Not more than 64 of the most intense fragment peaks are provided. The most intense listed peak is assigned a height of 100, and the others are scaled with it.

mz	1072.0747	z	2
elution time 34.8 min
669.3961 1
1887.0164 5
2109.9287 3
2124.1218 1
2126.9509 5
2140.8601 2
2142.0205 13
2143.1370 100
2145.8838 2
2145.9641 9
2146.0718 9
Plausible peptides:
1) AGQPPVVYLHGGPGGSAVGGLPR (confidence 60%)
Measured neutral mass: 2142.135 Da
Labelled peaks:
  669.3961 y7
  1887.0164 y20
  2143.1370 p

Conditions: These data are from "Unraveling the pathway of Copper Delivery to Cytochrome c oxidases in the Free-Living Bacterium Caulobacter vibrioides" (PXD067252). Sample origin: Caulobacter vibrioides NA1000. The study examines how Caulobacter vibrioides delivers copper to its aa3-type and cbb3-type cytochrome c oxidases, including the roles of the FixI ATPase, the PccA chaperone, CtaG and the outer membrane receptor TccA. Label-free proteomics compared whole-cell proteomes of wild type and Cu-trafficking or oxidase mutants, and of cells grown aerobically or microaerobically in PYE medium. Recorded for this sample: strain: NA1000; material: whole cells. Proteins were digested with trypsin. The experiment used timsTOF Pro as its mass spectrometer.